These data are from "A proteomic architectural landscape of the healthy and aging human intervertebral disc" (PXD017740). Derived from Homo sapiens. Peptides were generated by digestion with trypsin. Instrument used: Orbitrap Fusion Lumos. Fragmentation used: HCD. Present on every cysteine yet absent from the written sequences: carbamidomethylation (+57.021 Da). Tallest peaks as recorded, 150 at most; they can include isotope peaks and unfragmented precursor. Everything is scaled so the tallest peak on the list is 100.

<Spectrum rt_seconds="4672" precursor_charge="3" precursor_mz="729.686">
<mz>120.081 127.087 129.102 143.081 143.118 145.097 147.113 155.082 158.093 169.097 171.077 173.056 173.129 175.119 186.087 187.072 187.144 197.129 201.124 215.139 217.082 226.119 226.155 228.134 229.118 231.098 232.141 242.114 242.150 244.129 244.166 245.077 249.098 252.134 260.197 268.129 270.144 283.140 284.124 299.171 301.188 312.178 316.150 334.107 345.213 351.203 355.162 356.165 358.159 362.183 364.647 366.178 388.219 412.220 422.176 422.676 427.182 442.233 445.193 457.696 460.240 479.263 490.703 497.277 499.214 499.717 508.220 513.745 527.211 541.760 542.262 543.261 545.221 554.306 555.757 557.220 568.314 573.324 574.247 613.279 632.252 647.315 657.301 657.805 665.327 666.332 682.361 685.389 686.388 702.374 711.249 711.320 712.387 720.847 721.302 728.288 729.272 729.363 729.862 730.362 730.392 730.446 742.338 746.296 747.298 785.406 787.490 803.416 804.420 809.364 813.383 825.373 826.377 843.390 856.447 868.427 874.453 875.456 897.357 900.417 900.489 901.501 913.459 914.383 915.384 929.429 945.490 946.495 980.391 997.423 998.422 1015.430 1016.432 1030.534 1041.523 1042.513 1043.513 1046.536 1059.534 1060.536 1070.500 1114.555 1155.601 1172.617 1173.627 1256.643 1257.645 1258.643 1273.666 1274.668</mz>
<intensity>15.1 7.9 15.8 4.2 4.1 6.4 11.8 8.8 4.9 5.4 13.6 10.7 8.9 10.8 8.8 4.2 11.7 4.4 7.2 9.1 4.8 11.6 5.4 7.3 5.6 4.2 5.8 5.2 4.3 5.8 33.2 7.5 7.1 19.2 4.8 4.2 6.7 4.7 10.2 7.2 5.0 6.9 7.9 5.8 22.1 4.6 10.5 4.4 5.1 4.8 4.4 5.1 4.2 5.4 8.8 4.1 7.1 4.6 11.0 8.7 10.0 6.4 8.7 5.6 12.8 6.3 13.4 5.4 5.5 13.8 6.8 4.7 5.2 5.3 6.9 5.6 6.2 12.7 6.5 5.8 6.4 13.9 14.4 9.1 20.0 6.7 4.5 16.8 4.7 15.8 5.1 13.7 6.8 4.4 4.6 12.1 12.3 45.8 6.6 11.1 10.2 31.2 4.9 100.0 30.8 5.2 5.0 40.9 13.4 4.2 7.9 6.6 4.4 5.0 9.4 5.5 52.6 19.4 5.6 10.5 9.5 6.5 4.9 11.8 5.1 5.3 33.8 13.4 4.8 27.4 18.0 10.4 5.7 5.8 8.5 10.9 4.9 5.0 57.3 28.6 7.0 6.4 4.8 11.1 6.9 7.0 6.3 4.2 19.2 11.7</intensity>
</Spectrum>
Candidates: {"[Carbamyl]-EDKESNPATINAATELDTPK": 0.40}
Measured neutral mass: 2186.036 Da
Peak assignments: 129.102 (y1-H2O); 143.081 (internal AA); 147.113 (y1); 158.093 (internal NA-CO); 169.097 (internal PA); 173.056 (b1); 186.087 (internal NA); 187.144 (internal TI-CO); 197.129 (internal TI-H2O); 201.124 (internal LD-CO); 215.139 (internal TI); 217.082 (internal ES); 226.155 (y2-H2O); 228.134 (internal IN); 229.118 (internal LD); 231.098 (internal TE); 244.129 (internal DK); 244.166 (y2); 252.134 (internal PAT-H2O); 270.144 (internal PAT); 283.140 (internal NPA); 299.171 (internal INA); 345.213 (y3); 358.159 (internal ELD); 364.647 (b6-H2O 2+); 422.176 (b7 2+); 422.676 (b7 2+ M+1); 442.233 (y4-H2O); 457.696 (b8 2+); 460.240 (y4); 499.214 (b9-H2O 2+); 499.717 (b9-H2O 2+ M+1); 508.220 (b9 2+); 527.211 (b4-H2O); 545.221 (b4); 555.757 (b10-H2O 2+); 568.314 (internal PATINA); 573.324 (y5); 632.252 (b5); 657.301 (b12 2+); 657.805 (b12 2+ M+1); 702.374 (y6); 746.296 (b6); 747.298 (b6 M+1); 785.406 (y7-H2O); 803.416 (y7); 804.420 (y7 M+1); 856.447 (y8-H2O); 874.453 (y8); 875.456 (y8 M+1); 897.357 (b8-NH3); 914.383 (b8); 915.384 (b8 M+1); 945.490 (y9); 946.495 (y9 M+1); 997.423 (b9-H2O); 998.422 (b9-H2O M+1); 1015.430 (b9); 1016.432 (b9 M+1); 1041.523 (y10-H2O); 1042.513 (y10-NH3); 1043.513 (y10-NH3 M+1); 1059.534 (y10); 1060.536 (y10 M+1); 1172.617 (y11); 1173.627 (y11 M+1); 1256.643 (y12-NH3); 1257.645 (y12-NH3 M+1); 1258.643 (y12-NH3 M+2); 1273.666 (y12); 1274.668 (y12 M+1)